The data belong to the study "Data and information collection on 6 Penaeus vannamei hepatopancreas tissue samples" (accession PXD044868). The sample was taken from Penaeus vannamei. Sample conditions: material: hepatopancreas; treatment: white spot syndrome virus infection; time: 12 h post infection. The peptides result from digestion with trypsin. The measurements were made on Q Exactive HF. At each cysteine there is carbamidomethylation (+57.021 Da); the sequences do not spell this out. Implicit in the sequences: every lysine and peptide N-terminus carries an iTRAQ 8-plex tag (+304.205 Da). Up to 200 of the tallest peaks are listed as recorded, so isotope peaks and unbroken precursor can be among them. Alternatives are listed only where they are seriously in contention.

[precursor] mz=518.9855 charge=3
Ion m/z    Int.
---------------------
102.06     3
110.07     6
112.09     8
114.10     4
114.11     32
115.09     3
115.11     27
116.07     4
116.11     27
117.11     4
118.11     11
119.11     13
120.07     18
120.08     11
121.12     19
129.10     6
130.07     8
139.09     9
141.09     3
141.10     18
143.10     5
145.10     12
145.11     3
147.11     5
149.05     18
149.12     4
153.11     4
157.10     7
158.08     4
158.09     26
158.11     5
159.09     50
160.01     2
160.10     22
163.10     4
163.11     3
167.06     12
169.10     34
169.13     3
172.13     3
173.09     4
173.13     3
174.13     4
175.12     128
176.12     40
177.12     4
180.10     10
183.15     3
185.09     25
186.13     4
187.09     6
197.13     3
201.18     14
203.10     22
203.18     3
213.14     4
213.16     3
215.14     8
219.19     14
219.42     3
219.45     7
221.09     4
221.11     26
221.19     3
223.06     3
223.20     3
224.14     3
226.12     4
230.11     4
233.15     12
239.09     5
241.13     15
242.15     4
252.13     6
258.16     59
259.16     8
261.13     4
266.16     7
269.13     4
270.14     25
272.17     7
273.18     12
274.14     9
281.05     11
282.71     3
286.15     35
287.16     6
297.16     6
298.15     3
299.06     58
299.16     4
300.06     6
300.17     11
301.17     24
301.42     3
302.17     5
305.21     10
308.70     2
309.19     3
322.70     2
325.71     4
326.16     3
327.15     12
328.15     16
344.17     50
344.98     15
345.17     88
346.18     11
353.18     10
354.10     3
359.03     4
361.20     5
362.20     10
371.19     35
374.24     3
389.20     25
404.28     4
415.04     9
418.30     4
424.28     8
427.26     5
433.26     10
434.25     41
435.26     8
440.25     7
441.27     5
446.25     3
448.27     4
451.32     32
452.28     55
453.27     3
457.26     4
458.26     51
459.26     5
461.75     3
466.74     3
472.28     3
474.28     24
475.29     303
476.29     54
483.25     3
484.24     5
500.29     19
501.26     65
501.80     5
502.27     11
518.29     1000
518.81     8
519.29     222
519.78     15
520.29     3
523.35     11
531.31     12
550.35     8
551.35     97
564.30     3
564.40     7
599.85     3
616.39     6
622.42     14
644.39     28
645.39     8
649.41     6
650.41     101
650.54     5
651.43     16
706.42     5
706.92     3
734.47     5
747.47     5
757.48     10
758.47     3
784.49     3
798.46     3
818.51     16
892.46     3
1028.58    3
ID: EPILM(ox)SLK, strong
Chemical formula: C56[13C]14H123N15[15N]2O19S
Monoisotopic mass: 1553.9312 Da
Explained intensity: 8%
Cleavages seen: 7 of 7
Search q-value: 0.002
Protein's organism: Penaeus vannamei
Measured neutral mass: 1553.935 Da
Order taken from the database: none
Peak identities:
immonium E 102.06
tag reporter 114.10
tag reporter 114.11
tag reporter 115.11
tag reporter 116.11
tag reporter 117.11
tag reporter 118.11
tag reporter 119.11
tag reporter 121.12
y2(2+) 282.71
whole tag 305.21
b1 434.25
b1 iso1 435.26
y1 451.32
b2 531.31
y2 564.40
a3 616.39
b3 644.39
b3 iso1 645.39
y3 651.43
y4-CH4SO 734.47
b4 757.48
y4 798.46